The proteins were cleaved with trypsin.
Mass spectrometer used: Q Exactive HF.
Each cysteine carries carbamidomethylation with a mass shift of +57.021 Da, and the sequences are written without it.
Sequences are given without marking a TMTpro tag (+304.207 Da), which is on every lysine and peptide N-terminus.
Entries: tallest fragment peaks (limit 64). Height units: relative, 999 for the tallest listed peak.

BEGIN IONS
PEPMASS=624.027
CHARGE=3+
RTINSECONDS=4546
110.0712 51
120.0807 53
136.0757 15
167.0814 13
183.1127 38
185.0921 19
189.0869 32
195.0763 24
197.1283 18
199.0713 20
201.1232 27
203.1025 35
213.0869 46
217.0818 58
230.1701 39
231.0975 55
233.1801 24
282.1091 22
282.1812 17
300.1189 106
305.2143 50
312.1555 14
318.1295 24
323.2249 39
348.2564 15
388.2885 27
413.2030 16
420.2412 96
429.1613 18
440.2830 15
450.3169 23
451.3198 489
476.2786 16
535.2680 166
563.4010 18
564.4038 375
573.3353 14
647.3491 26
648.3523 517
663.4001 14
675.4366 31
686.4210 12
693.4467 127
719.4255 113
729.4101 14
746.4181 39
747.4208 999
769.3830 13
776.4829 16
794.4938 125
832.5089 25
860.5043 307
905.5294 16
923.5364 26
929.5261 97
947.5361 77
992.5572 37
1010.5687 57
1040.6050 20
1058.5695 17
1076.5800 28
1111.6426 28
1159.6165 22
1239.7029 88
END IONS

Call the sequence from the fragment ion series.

The precursor sits at m/z 624.027 with charge 3+, so the neutral mass is 1869.059 Da.

The y ions, taken from the C-terminus, build up from water plus a proton (19.018):
y1 451.3198: +432.3020 = K(+304.21)
y2 564.4038: +113.0840 = L/I
y3 693.4467: +129.0429 = E
y4 794.4938: +101.0471 = T
y5 923.5364: +129.0426 = E
y6 1010.5687: +87.0323 = S
From the last y ion to the intact peptide (MH+): 859.50 = a gap, left open

From a start of one proton (1.007), the b ions read from the N-terminal end:
b1 420.2412: +419.2339 = maybe D, after taking off the terminal +304.21
b2 535.2680: +115.0268 = D
b3 648.3523: +113.0843 = L/I
b4 747.4208: +99.0685 = V
b5 860.5043: +113.0835 = L/I
b6 947.5361: +87.0318 = S
b7 1076.5800: +129.0439 = E

So far the sequence reads [419.2339 Da]DLVLSETELK, with masses in place of the unread parts. Any L could be I.

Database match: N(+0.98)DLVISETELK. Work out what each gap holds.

The gap of 419.2339 is (+304.21)-N(+0.98), calculated 419.234.
The peptide's calculated mass is 1869.059 Da.

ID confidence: very strong
Assigned peaks: 183.1127 -> IS-H2O internal, 189.0869 -> SE-CO internal, 199.0713 -> SE-H2O internal, 201.1232 -> IS internal, 203.1025 -> ET-CO internal, 213.0869 -> ET-H2O internal, 217.0818 -> SE internal, 231.0975 -> ET internal, 300.1189 -> SET-H2O internal, 305.2143 -> tag ion, 318.1295 -> SET internal, 420.2412 -> b(1), 451.3198 -> y(1), 535.2680 -> b(2), 564.4038 -> y(2), 648.3523 -> b(3), 675.4366 -> y(3)-H2O, 693.4467 -> y(3), 719.4255 -> a(4), 729.4101 -> b(4)-H2O, 747.4208 -> b(4), 776.4829 -> y(4)-H2O, 794.4938 -> y(4), 832.5089 -> a(5), 860.5043 -> b(5), 905.5294 -> y(5)-H2O, 923.5364 -> y(5), 929.5261 -> b(6)-H2O, 947.5361 -> b(6), 992.5572 -> y(6)-H2O, 1010.5687 -> y(6), 1058.5695 -> b(7)-H2O, 1076.5800 -> b(7), 1159.6165 -> b(8)-H2O